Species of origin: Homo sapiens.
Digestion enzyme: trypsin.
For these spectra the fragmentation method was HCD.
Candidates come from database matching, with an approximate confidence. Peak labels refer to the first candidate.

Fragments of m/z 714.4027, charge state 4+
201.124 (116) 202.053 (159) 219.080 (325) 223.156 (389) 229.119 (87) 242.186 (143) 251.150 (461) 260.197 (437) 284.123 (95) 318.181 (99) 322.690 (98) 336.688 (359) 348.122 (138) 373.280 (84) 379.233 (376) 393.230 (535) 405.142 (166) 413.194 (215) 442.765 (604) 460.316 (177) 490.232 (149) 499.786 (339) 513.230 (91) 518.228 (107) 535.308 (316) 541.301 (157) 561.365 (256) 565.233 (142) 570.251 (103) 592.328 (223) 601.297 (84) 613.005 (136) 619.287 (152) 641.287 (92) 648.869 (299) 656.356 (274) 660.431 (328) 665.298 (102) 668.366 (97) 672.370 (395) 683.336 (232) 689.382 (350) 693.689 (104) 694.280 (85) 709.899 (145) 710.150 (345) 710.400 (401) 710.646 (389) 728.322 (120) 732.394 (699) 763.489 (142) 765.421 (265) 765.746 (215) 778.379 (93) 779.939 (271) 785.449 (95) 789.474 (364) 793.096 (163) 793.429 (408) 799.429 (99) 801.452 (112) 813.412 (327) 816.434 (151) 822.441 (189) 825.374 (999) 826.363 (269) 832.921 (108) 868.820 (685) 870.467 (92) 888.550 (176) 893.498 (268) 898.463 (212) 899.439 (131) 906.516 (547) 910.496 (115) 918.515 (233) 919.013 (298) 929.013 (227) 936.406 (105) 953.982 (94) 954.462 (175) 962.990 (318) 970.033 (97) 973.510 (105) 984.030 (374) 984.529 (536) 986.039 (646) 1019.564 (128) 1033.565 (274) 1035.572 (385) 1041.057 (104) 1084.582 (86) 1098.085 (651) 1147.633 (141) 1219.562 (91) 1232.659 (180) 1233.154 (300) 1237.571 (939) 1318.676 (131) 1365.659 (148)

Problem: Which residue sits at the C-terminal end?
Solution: K, that is, lysine.

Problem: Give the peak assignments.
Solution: 260.197 = y2 +LK, 373.280 = y3 +L, 460.316 = y4 +S, 561.365 = y5 +T, 660.431 = y6 +V, 789.474 = y7 +E, 888.550 = y8 +V, 1147.633 = y11 +AGM, 779.939 = y15(2+), 893.498 = y17(2+) +NL, 929.013 = y18(2+) +A, 986.039 = y19(2+) +N, 1035.572 = y20(2+) +V, 868.820 = y24(3+), 906.516 = y25(3+) +L, 251.150 = b2 +HL, 535.308 = b4 +QR, 672.370 = b5 +H, 336.688 = b5(2+), 785.449 = b6 +I, 393.230 = b6(2+), 442.765 = b7(2+) +V, 499.786 = b8(2+) +N, 592.328 = b10(2+) +AN, 648.869 = b11(2+) +L, 918.515 = b17(2+), 984.030 = b18(2+) +M, 656.356 = b18(3+), 1033.565 = b19(2+) +V, 689.382 = b19(3+), 1098.085 = b20(2+) +E, 732.394 = b20(3+), 765.421 = b21(3+) +V, 242.186 = y2-H2O, 1232.659 = b23-H2O(2+), 1233.154 = b23-NH3(2+), 223.156 = a2, 709.899 = p-H2O(4+), 710.150 = p-NH3(4+), 201.124 = internal-VT, 229.119 = internal-VE, 710.400 = p-NH3(4+) 13C, 710.646 = p-NH3(4+) 13C2, 919.013 = b17(2+) 13C, 984.529 = b18(2+) 13C

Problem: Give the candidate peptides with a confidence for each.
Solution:
1. HLQRHIVNANLPRTGAGMVEVTSLLK (prob. 0.99)
Probable second peptide in the scan: AM[+15.9949]EGIFIKPSVEPSAGHDEL/3 at m/z 715.02, with 219.080 = b2, 348.122 = b3, 405.142 = b4, 513.230 = y4, 518.228 = b5, 570.251 = y5, 641.287 = y6, 665.298 = b6, 728.322 = y7, 778.379 = b7, 825.374 = y8, 1237.571 = y12, 1318.676 = b12, 1365.659 = y13